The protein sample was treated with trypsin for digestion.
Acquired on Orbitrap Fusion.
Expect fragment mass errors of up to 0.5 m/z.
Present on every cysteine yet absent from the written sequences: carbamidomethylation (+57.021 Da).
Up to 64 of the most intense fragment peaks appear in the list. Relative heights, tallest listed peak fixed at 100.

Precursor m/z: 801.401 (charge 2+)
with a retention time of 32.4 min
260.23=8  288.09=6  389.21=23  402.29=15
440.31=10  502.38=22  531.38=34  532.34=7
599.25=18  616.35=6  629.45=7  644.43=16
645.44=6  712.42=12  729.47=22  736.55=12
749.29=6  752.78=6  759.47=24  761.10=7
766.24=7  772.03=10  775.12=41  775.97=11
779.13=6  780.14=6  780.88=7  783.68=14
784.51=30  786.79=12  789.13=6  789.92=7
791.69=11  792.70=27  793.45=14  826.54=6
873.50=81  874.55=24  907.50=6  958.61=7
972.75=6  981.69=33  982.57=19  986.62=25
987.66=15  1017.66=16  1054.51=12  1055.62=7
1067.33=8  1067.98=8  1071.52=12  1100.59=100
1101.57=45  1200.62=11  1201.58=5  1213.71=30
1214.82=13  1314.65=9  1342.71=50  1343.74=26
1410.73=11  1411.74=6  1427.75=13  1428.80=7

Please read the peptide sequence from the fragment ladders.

At charge 2+, a precursor m/z of 801.401 gives a neutral mass of 1600.787 Da.

We read the y series from the C-terminus, starting from water plus a proton (19.018):
y(n) 402.29: +383.27 = an unassigned stretch
y(n) 531.38: +129.09 = E
y(n) 644.43: +113.05 = L/I
y(n) 759.47: +115.04 = D
y(n) 873.50: +114.03 = N
y(n) 986.62: +113.12 = L/I
y(n) 1100.59: +113.97 = N
y(n) 1213.71: +113.12 = L/I
y(n) 1342.71: +129.00 = E
From the last y ion to the intact peptide (MH+): 259.08 = a gap consistent with C(+57.02) + V, or K/Q + M

b ladder as read from the N-terminus, with a proton (1.007) as the base:
b2 260.23: +259.22 = a gap consistent with C(+57.02) + V, or K/Q + M
b3 389.21: +128.98 = E
b4 502.38: +113.17 = L/I
b5 616.35: +113.97 = N
b6 729.47: +113.12 = L/I
b8 958.61: +229.14 = a gap consistent with D + N, or K/Q + T
b9 1071.52: +112.91 = L/I
b10 1200.62: +129.10 = E
b11 1314.65: +114.03 = N
b12 1427.75: +113.10 = L/I
From: last b ion; to: whole peptide (MH+ - H2O); difference: 156.03 = R

Combined: [259.22]ELNLNDLENLR. These steps give only the mass of each gap. Each L may be isoleucine.

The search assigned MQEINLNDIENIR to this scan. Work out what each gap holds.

- MQ: calculated 259.099, observed 259.22
Whole peptide: calculated 1600.788 Da, measured 1600.787.

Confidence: 0.99
Annotated peaks:
402.29 → y3
531.38 → y4
644.43 → y5
759.47 → y6
873.50 → y7
986.62 → y8
1100.59 → y9
1213.71 → y10
1342.71 → y11
260.23 → b2
389.21 → b3
502.38 → b4
616.35 → b5
729.47 → b6
958.61 → b8
1071.52 → b9
1200.62 → b10
1314.65 → b11
1427.75 → b12
599.25 → b5-NH3
712.42 → b6-NH3
826.54 → b7-NH3
1054.51 → b9-NH3
1410.73 → b12-NH3
792.70 → p-H2O(2+)
532.34 → y4 iso1
645.44 → y5 iso1
874.55 → y7 iso1
987.66 → y8 iso1
1055.62 → b9-NH3 iso1
1101.57 → y9 iso1
1201.58 → b10 iso1
1214.82 → y10 iso1
1343.74 → y11 iso1
1411.74 → b12-NH3 iso1
1428.80 → b12 iso1